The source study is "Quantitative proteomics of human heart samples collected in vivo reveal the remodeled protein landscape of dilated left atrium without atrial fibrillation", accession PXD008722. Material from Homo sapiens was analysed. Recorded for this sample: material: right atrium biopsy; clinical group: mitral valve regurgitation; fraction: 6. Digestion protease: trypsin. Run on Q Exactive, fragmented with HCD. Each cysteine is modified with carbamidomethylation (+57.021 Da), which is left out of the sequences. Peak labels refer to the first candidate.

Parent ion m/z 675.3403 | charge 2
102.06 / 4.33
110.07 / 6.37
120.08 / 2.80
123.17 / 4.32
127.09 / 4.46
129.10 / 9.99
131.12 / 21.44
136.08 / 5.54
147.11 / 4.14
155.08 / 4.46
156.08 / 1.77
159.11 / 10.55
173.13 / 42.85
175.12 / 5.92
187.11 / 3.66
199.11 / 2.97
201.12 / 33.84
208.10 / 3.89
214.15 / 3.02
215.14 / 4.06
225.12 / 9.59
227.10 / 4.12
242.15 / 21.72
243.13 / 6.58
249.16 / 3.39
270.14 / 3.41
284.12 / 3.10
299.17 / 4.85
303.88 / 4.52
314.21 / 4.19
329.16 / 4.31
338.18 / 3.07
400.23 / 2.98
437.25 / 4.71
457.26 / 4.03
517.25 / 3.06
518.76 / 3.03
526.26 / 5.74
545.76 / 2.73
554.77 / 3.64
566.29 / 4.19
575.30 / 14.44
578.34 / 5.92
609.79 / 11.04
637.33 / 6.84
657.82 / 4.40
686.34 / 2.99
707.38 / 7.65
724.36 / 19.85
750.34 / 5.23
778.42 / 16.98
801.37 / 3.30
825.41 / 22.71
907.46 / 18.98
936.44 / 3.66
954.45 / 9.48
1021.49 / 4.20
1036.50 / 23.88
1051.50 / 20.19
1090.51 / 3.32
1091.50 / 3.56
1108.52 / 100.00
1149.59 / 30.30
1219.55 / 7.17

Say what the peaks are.
y10 1108.52, y7 825.41, b2 242.15, y9 1051.50, y6 724.36, y11-H2O++ 609.79, b2-NH3 225.12, y8 954.45, y11-NH3 1219.55, y5 637.33, y1 175.12, y9++ 526.26, imm. Y 136.08, b3 299.17, y3 437.25, internal-GP 155.08, internal-GP-CO 127.09, imm. E 102.06, y4 566.29, internal-PQ[Deamidated] 227.10, y8-H2O 936.44, y10++ 554.77, y10-NH3 1091.50, y10-H2O 1090.51, internal-GPQ[Deamidated] 284.12, y2 338.18, y9-H2O++ 517.25, a2 214.15, internal-PQ[Deamidated]-CO 199.11, y10-H2O++ 545.76

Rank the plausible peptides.
LQGPQ[Deamidated]TSAEVYR, 99%

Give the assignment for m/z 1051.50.
Peak at m/z 1051.50, assigned y9: the last 9 residues (PQTSAEVYR), charge 1+.